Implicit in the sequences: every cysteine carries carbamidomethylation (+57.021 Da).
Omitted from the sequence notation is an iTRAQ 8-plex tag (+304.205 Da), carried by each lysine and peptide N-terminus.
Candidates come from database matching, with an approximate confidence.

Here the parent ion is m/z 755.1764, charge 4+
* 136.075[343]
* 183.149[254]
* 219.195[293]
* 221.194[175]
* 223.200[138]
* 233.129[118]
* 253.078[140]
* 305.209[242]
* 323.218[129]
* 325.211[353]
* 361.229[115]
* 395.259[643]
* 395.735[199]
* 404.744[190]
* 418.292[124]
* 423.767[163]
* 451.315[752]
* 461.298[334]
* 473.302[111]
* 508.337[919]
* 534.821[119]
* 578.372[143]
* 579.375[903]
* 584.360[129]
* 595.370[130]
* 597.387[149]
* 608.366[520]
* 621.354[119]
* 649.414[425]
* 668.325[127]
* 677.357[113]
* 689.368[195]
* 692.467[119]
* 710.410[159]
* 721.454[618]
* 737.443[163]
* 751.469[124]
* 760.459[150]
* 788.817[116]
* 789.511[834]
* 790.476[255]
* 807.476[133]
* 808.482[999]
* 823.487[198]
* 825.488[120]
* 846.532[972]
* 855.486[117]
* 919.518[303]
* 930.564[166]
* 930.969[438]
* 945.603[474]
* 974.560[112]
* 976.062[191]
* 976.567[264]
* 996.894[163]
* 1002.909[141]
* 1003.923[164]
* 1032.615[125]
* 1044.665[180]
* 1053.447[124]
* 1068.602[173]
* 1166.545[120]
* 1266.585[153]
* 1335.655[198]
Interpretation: GVFISPYSSEFDNILVVGPIAGK (99%)
Chemical formula: C127[13C]14H221N31[15N]2O39; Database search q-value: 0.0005; From protein: Cytochrome f (petA, A0T0C9); Order not shown by the fragments: G1-V2, P6-Y7, S8-L15
Peaks accounted for: imm Y at 136.08; cleaved tag at 305.21; y5^2 at 395.26; y6^2 at 423.77; y1 at 451.32; b2 at 461.30; y7^2 at 473.30; y2 at 508.34; y3 at 579.38; b3 at 608.37; y4 at 692.47; b4 at 721.45; y5 at 789.51; b5-H2O at 790.48; b5 at 808.48; y6 at 846.53; y7 at 945.60; y8 at 1044.67; b7 at 1068.60

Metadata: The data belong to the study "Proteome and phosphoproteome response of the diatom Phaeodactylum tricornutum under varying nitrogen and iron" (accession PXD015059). Species of origin: Phaeodactylum tricornutum. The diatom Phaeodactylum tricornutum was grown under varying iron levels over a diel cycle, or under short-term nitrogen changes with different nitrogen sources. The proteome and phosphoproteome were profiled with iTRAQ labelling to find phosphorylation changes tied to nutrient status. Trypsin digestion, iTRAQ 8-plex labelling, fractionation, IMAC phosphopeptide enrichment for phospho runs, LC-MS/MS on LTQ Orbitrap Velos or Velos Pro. Recorded for this sample: material: cells. The peptides result from digestion with trypsin. MS used: LTQ Orbitrap Velos.